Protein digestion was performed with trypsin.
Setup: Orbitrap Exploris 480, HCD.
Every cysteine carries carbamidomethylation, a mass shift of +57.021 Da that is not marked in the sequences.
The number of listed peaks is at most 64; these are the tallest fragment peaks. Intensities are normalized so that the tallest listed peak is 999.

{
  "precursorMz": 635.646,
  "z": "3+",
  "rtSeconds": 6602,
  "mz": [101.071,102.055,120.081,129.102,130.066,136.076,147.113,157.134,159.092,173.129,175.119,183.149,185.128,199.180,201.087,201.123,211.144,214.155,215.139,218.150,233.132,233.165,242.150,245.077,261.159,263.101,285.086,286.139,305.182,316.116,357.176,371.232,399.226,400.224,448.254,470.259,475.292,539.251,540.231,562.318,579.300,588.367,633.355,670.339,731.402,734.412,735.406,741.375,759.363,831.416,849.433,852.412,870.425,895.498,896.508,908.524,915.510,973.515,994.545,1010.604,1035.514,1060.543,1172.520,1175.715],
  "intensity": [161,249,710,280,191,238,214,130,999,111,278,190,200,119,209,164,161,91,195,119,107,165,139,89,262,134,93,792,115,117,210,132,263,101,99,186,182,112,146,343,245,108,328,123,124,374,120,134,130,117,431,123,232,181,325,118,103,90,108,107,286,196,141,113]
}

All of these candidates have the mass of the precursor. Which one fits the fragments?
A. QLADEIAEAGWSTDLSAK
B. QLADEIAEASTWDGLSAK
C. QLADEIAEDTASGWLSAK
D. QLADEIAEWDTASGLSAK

QLADEIAEWDTASGLSAK, option D.

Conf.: high
Marked peaks:
147.113 → y1+
218.150 → y2+
305.182 → y3+
475.292 → y5+
562.318 → y6+
633.355 → y7+
734.412 → y8+
849.433 → y9+
1035.514 → y10+
242.150 → b2+
670.339 → b6+
741.375 → b7+
870.425 → b8+
129.102 → y1-H2O+
201.123 → y2-NH3+
831.416 → y9-H2O+
539.251 → b5-H2O+
540.231 → b5-NH3+
852.412 → b8-H2O+
101.071 → a1+
214.155 → a2+
316.116 → internal-ADE
102.055 → imm. E
159.092 → imm. W